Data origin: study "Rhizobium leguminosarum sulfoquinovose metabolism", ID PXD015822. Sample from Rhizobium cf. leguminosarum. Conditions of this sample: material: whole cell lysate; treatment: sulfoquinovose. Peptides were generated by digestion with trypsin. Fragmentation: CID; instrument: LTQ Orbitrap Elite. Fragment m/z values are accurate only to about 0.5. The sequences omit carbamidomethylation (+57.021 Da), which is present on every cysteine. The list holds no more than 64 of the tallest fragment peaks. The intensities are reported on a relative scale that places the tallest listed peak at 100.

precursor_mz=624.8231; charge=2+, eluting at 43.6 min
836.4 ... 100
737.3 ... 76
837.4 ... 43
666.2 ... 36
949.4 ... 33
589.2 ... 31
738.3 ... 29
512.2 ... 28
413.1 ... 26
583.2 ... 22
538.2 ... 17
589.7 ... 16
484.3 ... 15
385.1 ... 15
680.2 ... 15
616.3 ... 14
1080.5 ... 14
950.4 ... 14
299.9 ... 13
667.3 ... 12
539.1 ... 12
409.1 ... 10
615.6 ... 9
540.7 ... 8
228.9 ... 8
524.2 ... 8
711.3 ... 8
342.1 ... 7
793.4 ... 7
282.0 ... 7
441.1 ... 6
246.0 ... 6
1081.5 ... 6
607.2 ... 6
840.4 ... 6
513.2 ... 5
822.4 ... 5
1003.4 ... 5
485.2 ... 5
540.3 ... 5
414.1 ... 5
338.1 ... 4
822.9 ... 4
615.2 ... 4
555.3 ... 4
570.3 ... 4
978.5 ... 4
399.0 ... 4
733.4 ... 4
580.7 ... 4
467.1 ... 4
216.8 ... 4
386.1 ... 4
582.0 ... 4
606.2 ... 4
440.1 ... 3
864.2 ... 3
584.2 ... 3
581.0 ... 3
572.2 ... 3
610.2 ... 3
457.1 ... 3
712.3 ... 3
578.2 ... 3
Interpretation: APMIVAQEYAR [tentative, 50%]; else APMLVAQEYAR [tentative, 50%]
Precursor neutral mass: 1247.632 Da
Peak identities, taking the likeliest candidate: 836.4: y7; 737.3: y6; 837.4: y7 iso1; 666.2: y5; 949.4: y8; 589.2: y10++; 738.3: y6 iso1; 512.2: b5; 413.1: b4; 583.2: b6; 538.2: y4; 484.3: a5; 385.1: a4; 1080.5: y9; 950.4: y8 iso1; 299.9: b3; 667.3: y5 iso1; 409.1: y3; 615.6: prec-H2O++; 540.7: y9++; 711.3: b7; 282.0: b3-H2O; 246.0: y2; 1081.5: y9 iso1; 840.4: b8; 513.2: b5 iso1; 822.4: b8-H2O; 1003.4: b9; 414.1: b4 iso1; 584.2: b6 iso1; 712.3: b7 iso1